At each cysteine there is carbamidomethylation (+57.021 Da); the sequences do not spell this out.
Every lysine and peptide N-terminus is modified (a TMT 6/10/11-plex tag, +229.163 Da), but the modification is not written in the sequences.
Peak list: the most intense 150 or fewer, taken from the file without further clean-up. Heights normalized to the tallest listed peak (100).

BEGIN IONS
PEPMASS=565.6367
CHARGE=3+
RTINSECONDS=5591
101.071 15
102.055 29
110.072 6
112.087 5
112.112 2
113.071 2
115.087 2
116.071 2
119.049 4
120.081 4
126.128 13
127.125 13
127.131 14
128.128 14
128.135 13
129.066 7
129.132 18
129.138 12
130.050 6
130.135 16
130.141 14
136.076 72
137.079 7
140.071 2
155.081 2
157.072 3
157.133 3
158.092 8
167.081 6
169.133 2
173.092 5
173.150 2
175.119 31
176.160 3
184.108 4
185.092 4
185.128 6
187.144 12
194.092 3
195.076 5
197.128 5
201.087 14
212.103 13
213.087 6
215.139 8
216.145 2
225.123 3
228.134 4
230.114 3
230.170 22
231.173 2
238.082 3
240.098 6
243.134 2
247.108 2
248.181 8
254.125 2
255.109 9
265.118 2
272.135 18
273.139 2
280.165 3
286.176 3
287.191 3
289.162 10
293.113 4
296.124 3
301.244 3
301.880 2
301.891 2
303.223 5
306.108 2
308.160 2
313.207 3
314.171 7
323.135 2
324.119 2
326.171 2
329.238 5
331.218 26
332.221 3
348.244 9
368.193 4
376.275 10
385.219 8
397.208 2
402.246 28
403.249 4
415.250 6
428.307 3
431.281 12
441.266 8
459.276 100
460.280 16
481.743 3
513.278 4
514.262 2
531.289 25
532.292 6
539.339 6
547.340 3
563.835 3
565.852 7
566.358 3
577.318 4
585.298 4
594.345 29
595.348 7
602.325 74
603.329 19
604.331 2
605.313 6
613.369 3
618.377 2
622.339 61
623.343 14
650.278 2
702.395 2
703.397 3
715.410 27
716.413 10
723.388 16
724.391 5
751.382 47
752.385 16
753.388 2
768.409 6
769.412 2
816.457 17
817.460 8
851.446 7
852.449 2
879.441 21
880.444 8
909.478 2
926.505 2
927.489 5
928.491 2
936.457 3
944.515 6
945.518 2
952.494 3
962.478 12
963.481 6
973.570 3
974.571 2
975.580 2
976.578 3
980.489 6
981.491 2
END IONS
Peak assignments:
m/z 175.119: y(1)
m/z 289.162: y(2)
m/z 402.246: y(3)
m/z 531.289: y(4)
m/z 602.325: y(5)
m/z 715.410: y(6)
m/z 816.457: y(7)
m/z 944.515: y(8)
m/z 331.218: b(1)
m/z 459.276: b(2)
m/z 622.339: b(3)
m/z 751.382: b(4)
m/z 879.441: b(5)
m/z 980.489: b(6)
m/z 158.092: y(1)-NH3
m/z 272.135: y(2)-NH3
m/z 385.219: y(3)-NH3
m/z 513.278: y(4)-H2O
m/z 514.262: y(4)-NH3
m/z 585.298: y(5)-NH3
m/z 926.505: y(8)-H2O
m/z 927.489: y(8)-NH3
m/z 441.266: b(2)-H2O
m/z 605.313: b(3)-NH3
m/z 962.478: b(6)-H2O
m/z 303.223: a(1)
m/z 431.281: a(2)
m/z 594.345: a(3)
m/z 723.388: a(4)
m/z 851.446: a(5)
m/z 952.494: a(6)
m/z 157.133: internal-LA-CO
m/z 173.092: internal-AE-CO
m/z 185.128: internal-LA
m/z 187.144: internal-TL-CO
m/z 197.128: internal-TL-H2O
m/z 201.087: internal-AE
m/z 212.103: internal-QT-H2O
m/z 215.139: internal-TL
m/z 225.123: internal-EL-H2O
m/z 228.134: internal-LN
m/z 230.114: internal-QT
m/z 243.134: internal-EL
m/z 265.118: internal-YE-CO
m/z 286.176: internal-TLA
m/z 293.113: internal-YE
m/z 314.171: internal-LAE
m/z 101.071: Imm-Q
m/z 102.055: Imm-E
m/z 112.087: Imm-R-NH3
m/z 136.076: Imm-Y
m/z 230.170: intact tag
m/z 126.128: reporter
m/z 127.125: reporter
m/z 127.131: reporter
m/z 128.128: reporter
m/z 128.135: reporter
m/z 129.132: reporter
m/z 129.138: reporter
m/z 130.135: reporter
m/z 130.141: reporter
m/z 137.079: Imm-Y+i
m/z 216.145: internal-TL+i
m/z 231.173: intact tag+i
m/z 273.139: y(2)-NH3+i
m/z 332.221: b(1)+i
m/z 403.249: y(3)+i
m/z 460.280: b(2)+i
m/z 532.292: y(4)+i
m/z 595.348: a(3)+i
m/z 603.329: y(5)+i
m/z 604.331: y(5)+2i
m/z 623.343: b(3)+i
m/z 716.413: y(6)+i
m/z 724.391: a(4)+i
m/z 752.385: b(4)+i
m/z 753.388: b(4)+2i
m/z 817.460: y(7)+i
m/z 852.449: a(5)+i
m/z 880.444: b(5)+i
m/z 928.491: y(8)-NH3+i
m/z 945.518: y(8)+i
m/z 963.481: b(6)-H2O+i
m/z 981.491: b(6)+i
Possible sequences:
1) TQYEQTLAELNR: 99%
Formula: C70[13C]4H120N19[15N]O25
Theoretical neutral mass: 1693.8838 Da
Precursor mass error: +2.6 ppm
Cleavages seen: 11 of 11
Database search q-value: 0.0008
Protein match: Protein kinase C and casein kinase II substrate protein 3 (Pacsin3, Q99JB8)
Protein positions: 204-215
Observed mass: 1693.888 Da
Stretches of unproven order: none

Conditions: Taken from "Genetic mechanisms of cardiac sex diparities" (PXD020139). Sample source (organism): Mus musculus. Experimental condition: material: heart; mixed conditions: sexes and strains or genotypes in one TMT set; fraction: 3. The protein sample was treated with trypsin for digestion. Recorded with HCD fragmentation (instrument: Q Exactive HF).